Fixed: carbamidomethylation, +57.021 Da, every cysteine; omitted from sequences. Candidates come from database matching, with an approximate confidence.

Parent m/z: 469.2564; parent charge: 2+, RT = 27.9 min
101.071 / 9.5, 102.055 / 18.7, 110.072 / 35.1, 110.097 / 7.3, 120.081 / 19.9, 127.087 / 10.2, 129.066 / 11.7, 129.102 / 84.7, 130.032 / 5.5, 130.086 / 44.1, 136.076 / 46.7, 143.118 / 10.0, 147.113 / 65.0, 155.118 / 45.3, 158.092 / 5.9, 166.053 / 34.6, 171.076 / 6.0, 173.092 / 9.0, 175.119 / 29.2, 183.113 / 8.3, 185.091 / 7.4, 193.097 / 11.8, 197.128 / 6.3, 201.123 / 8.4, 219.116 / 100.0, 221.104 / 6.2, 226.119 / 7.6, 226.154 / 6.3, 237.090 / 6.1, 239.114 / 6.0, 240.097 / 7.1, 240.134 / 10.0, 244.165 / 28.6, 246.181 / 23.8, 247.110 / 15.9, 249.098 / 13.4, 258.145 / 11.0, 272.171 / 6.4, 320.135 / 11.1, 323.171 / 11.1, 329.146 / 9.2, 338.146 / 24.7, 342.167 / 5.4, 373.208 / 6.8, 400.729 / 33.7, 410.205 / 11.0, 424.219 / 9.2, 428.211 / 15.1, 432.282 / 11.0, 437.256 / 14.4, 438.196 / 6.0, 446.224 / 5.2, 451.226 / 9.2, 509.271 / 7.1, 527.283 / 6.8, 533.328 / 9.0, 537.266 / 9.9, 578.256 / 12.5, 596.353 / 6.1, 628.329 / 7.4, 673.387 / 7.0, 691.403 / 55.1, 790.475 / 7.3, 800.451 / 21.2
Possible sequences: {"M[Oxidation]VGTTSVVK": 0.99}
Modifications: oxidation on M1; Calculated mass: 936.4950 Da; Intensity explained: 42%; Protein match: Transcriptional regulator QRICH1 (QRICH1, Q2TAL8); Measured neutral mass: 936.498 Da; Stretches of unproven order: G3-T4, S6-V7
Peak annotations: 129.102 -> y1-H2O | 130.086 -> y1-NH3 | 147.113 -> y1 | 183.113 -> b2-CH4SO | 219.116 -> a2 | 240.134 -> b3-CH4SO | 246.181 -> y2 | 247.110 -> b2 | 258.145 -> int VGT | 432.282 -> y4 | 437.256 -> parent-CH4SO^2+ | 533.328 -> y5 | 628.329 -> b7-CH4SO | 673.387 -> y7-H2O | 691.403 -> y7 | 790.475 -> y8

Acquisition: Organism: Homo sapiens. Experimental condition: strain: VCaP; material: prostate cancer cell line. The protease here was trypsin. Mass spectrometer Q Exactive Plus, fragmentation HCD.